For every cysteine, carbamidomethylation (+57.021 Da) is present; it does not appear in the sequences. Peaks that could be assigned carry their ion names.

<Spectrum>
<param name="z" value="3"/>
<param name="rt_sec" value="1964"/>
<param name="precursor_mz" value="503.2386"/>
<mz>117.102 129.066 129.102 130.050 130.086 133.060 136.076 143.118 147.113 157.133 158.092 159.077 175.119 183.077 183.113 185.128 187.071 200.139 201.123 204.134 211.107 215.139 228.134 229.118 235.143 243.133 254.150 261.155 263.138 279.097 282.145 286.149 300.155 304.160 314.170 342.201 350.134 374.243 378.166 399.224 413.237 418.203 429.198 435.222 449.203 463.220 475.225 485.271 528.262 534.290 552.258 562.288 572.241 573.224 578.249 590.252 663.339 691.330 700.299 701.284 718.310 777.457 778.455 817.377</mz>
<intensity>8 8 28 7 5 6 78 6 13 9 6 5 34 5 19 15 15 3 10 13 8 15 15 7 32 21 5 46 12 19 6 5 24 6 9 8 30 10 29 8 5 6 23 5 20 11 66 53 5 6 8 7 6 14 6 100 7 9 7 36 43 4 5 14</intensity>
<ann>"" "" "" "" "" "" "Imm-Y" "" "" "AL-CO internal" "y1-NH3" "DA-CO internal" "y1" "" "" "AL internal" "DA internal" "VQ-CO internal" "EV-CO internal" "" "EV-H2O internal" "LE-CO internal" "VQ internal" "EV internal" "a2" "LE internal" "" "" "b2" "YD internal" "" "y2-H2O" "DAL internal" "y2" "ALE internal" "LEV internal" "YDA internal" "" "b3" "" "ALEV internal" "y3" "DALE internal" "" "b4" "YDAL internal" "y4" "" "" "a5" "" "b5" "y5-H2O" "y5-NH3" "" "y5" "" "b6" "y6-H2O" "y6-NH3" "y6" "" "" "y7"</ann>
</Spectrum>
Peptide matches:
* VYDALEVQN[+0.9840]GNER (99%)
PTMs: deamidation on N9; Formula: C63H98N18O25; Monoisotopic mass: 1506.6951 Da; Intensity explained: 73%; Backbone bonds with an ion: 11 of 12; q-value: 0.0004; Protein's organism: Escherichia coli; Neutral mass: 1506.694 Da; Residues the ladder does not order: V1-Y2

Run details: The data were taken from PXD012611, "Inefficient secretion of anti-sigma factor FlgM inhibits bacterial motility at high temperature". The origin of the sample is Escherichia coli. SLS lysis with heat and sonication, reduction, alkylation, trypsin digestion, C18 cleanup; pooled peptides split into 6 high-pH fractions for library; nanoLC C18 on Q Exactive Plus, DDA top10 for library, DIA 19 windows for samples. Recorded for this sample: run type: fraction series; material: cells; pool: peptides of all growth temperatures (37°C and 42°C); extract: high pH reversed-phase peptide fraction. For digestion, trypsin was used.